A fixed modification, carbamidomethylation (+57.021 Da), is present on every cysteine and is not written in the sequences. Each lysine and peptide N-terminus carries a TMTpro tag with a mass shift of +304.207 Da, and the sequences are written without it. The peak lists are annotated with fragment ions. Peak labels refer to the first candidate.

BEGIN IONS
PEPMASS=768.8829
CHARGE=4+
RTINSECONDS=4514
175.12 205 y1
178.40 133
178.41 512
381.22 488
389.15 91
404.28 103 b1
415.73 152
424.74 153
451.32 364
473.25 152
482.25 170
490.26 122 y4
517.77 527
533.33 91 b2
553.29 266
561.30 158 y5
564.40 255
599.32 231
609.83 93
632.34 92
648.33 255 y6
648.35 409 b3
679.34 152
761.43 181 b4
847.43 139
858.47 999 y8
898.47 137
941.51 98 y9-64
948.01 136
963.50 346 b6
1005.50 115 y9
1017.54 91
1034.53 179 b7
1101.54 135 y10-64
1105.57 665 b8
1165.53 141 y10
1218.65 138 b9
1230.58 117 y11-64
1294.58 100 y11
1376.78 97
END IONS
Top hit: VEDLSDAAIISTSTAECM[Oxidation]PISASIDR
Conf.: 99%
Formula: C121[13C]7H215N31[15N]2O49S2
Precursor error: +2.0 ppm
Cleavages seen: 16 of 25
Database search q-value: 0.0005
Taxon: Homo sapiens
Neutral mass: 3071.502 Da

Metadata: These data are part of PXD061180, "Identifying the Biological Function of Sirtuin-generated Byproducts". This sample is of Homo sapiens origin. Sample conditions: strain: HCT116; material: cell lysate; extract: soluble fraction after 48-58 °C heat gradient; multiplexed treatments: water control, O-acetyl-ADP-ribose, ADP-ribose, nicotinamide, NAD, AMP (1 mM each). The protease used was trypsin. MS instrument: Orbitrap Fusion Lumos | fragmentation: HCD.